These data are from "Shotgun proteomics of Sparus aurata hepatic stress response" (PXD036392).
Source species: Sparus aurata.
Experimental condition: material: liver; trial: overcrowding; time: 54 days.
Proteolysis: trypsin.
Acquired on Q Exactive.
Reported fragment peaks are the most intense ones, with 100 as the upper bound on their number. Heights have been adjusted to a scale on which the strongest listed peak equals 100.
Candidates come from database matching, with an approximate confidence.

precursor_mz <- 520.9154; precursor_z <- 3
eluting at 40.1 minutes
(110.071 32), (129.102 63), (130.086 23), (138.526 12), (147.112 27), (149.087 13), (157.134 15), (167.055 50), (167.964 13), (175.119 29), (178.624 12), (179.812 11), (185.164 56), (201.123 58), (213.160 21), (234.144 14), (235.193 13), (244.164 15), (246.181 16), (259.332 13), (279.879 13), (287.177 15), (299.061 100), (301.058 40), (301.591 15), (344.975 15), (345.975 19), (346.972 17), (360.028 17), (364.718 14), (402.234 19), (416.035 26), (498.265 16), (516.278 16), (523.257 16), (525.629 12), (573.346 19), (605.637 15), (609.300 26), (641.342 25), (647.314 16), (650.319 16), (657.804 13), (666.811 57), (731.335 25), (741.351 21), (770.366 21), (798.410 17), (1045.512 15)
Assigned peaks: 175.119 y(1); 573.346 y(4); 287.177 y(4)(2+); 1045.512 y(8); 523.257 y(8)(2+); 609.300 y(10)(2+); 666.811 y(11)(2+); 731.335 y(12)(2+); 657.804 y(11)-H2O(2+); 201.123 a(2)
Putative peptide: VEDATPMEDRLER
Confidence: 99%
Mods: none | Theoretical neutral mass: 1559.7250 Da | Error: -0.4 ppm | Share of listed intensity explained: 24% | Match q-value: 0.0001 | Source protein: Prolyl endopeptidase (PREP, A0A671WEK2) | Position in protein: 189-201 | Observed mass: 1559.724 Da
Further peaks fit a co-eluting peptide: RPISADSAIMNPASK/3 at m/z 519.94, with 147.112 y(1); 234.144 y(2); 402.234 y(4); 516.278 y(5); 647.314 y(6); 798.410 b(8)